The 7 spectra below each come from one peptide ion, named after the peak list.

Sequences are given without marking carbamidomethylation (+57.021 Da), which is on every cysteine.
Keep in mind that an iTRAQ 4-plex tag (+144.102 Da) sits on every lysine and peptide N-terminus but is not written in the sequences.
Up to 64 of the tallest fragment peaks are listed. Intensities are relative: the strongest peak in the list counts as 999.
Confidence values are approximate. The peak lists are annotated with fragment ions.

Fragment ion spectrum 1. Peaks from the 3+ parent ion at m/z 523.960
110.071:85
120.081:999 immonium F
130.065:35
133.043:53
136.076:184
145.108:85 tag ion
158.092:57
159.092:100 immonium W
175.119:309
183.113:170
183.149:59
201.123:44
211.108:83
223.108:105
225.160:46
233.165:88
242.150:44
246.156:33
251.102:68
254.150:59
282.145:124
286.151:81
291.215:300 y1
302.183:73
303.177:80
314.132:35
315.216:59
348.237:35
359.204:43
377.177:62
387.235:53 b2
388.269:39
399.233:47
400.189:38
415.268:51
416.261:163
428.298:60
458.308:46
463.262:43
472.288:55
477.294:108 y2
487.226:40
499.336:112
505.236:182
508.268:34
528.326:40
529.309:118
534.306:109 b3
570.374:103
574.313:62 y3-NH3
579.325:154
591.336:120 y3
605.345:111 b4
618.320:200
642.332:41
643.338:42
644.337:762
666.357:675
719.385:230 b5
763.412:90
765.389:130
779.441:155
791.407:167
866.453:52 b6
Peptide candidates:
#1 LEFANFLNWK | 99%
Backbone bonds with an ion: 8 of 9; Protein match: EF-hand domain-containing family member B (Efhb, Q8CDU5)

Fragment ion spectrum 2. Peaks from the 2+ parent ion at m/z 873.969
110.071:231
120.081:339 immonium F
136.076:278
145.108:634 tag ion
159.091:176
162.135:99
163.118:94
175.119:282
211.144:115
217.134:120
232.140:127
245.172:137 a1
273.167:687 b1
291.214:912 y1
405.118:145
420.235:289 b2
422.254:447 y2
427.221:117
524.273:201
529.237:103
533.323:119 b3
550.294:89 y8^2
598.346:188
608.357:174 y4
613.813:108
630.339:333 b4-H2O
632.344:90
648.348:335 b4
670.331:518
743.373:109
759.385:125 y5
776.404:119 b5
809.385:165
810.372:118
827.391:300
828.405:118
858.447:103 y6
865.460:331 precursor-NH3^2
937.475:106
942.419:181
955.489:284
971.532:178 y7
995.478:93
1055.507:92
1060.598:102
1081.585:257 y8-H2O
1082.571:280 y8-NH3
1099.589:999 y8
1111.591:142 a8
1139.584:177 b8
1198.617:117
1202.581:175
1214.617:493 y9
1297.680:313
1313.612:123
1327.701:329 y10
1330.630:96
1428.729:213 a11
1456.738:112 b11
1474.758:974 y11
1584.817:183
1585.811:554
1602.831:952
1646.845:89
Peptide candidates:
#1 QFIDQLVESVMK, carrying a sodium ion in place of a proton (+21.982 Da) at an undetermined site | 90%

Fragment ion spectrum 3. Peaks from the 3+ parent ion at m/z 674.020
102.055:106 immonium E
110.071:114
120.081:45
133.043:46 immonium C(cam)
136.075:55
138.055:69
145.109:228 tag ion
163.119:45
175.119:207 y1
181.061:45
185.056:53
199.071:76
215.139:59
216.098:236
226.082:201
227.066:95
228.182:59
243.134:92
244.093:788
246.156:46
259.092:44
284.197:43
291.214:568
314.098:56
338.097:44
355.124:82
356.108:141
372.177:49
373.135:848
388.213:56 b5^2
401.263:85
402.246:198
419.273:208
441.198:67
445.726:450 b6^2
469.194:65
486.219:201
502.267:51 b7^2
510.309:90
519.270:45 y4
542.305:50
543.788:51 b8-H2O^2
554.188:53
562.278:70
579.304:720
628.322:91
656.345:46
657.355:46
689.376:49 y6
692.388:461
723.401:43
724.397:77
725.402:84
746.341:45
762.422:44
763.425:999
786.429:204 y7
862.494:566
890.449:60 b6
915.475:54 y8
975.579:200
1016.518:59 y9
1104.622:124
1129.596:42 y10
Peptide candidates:
#1 AGDKDDITEPAVCALR via the M+1 peak | 90%
Backbone bonds with an ion: 8 of 15; Protein match: Junction plakoglobin (Jup, Q02257)

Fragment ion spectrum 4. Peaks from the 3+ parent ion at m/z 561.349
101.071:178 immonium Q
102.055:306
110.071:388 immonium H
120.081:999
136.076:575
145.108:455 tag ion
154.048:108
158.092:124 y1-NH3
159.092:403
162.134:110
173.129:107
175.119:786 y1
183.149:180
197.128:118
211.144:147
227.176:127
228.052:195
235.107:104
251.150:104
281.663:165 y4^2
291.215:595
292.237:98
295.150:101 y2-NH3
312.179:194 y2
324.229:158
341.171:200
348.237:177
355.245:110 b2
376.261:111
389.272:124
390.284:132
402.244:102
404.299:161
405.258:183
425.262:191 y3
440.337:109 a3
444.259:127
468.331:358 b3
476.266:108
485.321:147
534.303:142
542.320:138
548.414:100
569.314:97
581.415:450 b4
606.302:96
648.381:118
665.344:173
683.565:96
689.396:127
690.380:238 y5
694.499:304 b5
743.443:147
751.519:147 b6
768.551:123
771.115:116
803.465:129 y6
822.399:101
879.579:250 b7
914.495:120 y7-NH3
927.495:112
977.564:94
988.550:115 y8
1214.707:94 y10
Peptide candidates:
#1 PLLLLGQLQHLHR | 99%
Backbone bonds with an ion: 11 of 12; Protein match: Probable aminopeptidase NPEPL1 (Npepl1, Q6NSR8)

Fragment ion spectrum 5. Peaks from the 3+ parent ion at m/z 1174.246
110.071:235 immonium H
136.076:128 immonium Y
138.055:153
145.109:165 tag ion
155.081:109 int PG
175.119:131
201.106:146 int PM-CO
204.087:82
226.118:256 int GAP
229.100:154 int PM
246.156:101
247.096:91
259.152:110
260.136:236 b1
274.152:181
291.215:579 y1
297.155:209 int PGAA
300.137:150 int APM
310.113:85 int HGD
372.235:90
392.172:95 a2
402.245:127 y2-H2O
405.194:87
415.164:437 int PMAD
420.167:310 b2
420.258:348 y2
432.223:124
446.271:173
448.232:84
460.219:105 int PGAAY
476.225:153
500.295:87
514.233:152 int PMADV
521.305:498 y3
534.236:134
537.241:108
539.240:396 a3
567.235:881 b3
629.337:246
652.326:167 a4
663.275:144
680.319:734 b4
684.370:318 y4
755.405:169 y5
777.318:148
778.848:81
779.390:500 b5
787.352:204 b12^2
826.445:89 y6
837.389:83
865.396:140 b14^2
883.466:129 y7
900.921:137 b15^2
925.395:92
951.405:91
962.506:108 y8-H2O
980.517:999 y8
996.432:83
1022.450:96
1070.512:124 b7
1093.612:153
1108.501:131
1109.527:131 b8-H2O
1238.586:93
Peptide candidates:
#1 DCFIVYQGHHGDVGAPMADVILPGAAYTEK via the M+1 peak | 99%
Backbone bonds with an ion: 17 of 29; Protein match: NADH-ubiquinone oxidoreductase 75 kDa subunit, mitochondrial (Ndufs1, Q91VD9)

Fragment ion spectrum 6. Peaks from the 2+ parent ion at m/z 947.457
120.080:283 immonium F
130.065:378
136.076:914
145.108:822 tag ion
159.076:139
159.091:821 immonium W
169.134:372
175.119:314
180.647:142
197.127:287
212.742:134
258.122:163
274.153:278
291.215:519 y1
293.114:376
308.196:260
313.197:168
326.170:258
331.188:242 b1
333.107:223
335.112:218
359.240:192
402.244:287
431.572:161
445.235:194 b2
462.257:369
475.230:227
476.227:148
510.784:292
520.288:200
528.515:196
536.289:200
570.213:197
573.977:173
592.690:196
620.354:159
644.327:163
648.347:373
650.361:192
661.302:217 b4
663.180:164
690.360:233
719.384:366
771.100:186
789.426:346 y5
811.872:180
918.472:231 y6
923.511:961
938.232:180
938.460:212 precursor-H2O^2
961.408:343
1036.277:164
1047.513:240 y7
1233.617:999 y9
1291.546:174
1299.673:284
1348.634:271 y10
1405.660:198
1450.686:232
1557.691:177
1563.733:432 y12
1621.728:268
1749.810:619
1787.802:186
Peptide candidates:
#1 WNTDSVEEFLSEK + a sodium ion in place of a proton (+21.982 Da) (site open) | 90%
Protein match: Selenoprotein F (Selenof, Q9ERR7)

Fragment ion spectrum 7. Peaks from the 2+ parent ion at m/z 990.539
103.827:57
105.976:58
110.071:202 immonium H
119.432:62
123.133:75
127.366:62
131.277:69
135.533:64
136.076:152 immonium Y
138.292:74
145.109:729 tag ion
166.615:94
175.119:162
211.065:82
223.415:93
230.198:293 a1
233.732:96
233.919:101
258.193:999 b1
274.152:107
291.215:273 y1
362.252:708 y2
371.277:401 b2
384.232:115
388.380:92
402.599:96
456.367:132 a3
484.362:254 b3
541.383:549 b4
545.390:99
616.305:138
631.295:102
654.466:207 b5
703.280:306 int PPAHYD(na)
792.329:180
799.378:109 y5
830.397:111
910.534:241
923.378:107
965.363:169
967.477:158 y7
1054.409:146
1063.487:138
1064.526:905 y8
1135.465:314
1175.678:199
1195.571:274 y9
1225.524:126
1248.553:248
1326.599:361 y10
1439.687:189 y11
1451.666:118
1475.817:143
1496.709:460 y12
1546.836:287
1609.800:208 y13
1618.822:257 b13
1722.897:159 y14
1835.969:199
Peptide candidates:
#1 LILGLMMPPAHYDAK plus a sodium ion in place of a proton (+21.982 Da), site not determined | 90%

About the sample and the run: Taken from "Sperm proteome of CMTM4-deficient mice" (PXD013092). The origin of the sample is Mus musculus. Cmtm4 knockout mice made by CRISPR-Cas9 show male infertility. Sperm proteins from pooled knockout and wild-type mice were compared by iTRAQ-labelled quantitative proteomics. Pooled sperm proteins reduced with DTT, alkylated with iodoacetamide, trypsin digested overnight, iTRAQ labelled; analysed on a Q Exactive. Conditions of this sample: material: sperm; itraq mix: Cmtm4 knockout and wild type. The proteins underwent trypsin digestion. Recorded on Q Exactive.